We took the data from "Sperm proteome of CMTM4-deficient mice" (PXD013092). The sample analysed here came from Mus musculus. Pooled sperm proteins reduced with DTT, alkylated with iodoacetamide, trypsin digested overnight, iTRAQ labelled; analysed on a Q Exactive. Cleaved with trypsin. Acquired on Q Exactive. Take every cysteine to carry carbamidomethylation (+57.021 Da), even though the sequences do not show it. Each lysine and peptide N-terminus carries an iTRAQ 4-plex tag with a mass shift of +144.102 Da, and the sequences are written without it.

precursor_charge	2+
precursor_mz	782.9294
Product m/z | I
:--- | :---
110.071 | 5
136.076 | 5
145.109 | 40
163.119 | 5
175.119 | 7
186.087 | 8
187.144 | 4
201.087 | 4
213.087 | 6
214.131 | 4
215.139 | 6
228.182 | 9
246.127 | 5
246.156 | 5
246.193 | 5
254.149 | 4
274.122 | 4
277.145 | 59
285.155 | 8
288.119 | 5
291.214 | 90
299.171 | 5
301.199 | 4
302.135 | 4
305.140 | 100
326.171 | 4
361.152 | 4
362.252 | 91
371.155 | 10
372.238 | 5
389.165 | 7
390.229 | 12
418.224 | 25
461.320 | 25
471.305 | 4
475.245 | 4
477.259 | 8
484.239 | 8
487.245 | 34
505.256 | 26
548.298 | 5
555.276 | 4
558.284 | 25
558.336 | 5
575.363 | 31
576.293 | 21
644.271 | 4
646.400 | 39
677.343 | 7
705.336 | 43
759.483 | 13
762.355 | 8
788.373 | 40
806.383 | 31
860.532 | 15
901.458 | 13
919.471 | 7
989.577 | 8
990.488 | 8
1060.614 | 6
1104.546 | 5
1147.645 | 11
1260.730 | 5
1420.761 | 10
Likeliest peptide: CLSAETIANVAK, 0.99
Modified residues: only the fixed ones; Chemical formula: C61[13C]6H117N17[15N]2O21S; Calculated monoisotopic mass: 1563.8534 Da; Explained intensity: 86%; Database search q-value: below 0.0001; Taxon: Mus musculus; Precursor neutral mass: 1563.844 Da
Annotation: whole tag at 145.109 | internal AN at 186.087 | internal TI-CO at 187.144 | internal AE at 201.087 | internal TI at 215.139 | a1 at 277.145 | internal ANV at 285.155 | internal SAE at 288.119 | y1 at 291.214 | internal IAN at 299.171 | internal AET at 302.135 | b1 at 305.140 | y2 at 362.252 | internal SAET at 389.165 | a2 at 390.229 | b2 at 418.224 | y3 at 461.320 | a3 at 477.259 | b3-H2O at 487.245 | b3 at 505.256 | a4 at 548.298 | b4-H2O at 558.284 | y4-NH3 at 558.336 | y4 at 575.363 | b4 at 576.293 | y5 at 646.400 | a5 at 677.343 | b5 at 705.336 | y6 at 759.483 | b6-H2O at 788.373 | b6 at 806.383 | y7 at 860.532 | b7-H2O at 901.458 | b7 at 919.471 | y8 at 989.577 | y9 at 1060.614 | b9 at 1104.546 | y10 at 1147.645 | y11 at 1260.730